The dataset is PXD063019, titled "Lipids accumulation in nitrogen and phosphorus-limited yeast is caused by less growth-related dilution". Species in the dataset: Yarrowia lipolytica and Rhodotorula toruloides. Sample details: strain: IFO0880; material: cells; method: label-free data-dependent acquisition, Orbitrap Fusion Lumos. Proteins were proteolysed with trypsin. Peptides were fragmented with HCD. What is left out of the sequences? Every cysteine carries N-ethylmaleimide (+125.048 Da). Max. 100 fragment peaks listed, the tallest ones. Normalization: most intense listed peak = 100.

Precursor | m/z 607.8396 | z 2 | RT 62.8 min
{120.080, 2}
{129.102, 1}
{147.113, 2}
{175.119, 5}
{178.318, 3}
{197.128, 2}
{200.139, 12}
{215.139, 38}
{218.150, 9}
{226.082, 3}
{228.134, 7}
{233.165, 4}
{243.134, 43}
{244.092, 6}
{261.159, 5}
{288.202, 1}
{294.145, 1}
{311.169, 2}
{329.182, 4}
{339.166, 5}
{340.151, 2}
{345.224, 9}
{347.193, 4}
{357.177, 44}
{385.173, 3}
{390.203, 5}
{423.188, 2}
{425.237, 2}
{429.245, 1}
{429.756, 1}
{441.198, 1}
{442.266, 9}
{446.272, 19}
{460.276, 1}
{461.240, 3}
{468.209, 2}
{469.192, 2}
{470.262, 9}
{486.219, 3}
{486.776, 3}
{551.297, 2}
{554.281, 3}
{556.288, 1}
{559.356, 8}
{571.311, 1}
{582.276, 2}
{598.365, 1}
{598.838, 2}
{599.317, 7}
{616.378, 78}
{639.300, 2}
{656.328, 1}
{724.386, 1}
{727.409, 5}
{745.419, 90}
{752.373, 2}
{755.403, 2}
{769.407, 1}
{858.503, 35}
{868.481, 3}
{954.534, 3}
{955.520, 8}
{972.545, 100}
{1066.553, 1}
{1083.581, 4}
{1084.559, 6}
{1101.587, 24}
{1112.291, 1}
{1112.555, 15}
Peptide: IENLEGLTGLR (99%)
Elemental formula: C52H91N15O18; Precursor error: -1.6 ppm; Share of listed intensity explained: 87%; Bonds covered: 10 of 10; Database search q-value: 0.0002; Precursor neutral mass: 1213.665 Da
Annotation: 175.119 [y1]; 288.202 [y2]; 345.224 [y3]; 446.272 [y4]; 559.356 [y5]; 616.378 [y6]; 745.419 [y7]; 858.503 [y8]; 429.756 [y8^2]; 972.545 [y9]; 486.776 [y9^2]; 1101.587 [y10]; 551.297 [y10^2]; 243.134 [b2]; 357.177 [b3]; 470.262 [b4]; 656.328 [b6]; 769.407 [b7]; 429.245 [y4-17]; 598.365 [y6-18]; 727.409 [y7-18]; 954.534 [y9-18]; 955.520 [y9-17]; 1083.581 [y10-18]; 1084.559 [y10-17]; 339.166 [b3-18]; 340.151 [b3-17]; 582.276 [b5-17]; 639.300 [b6-17]; 215.139 [a2]; 329.182 [a3]; 442.266 [a4]; 598.838 [precursor-18^2]; 200.139 [NL-28 internal]; 226.082 [EN-18 internal]; 228.134 [NL internal]; 244.092 [EN internal]; 486.219 [ENLE internal]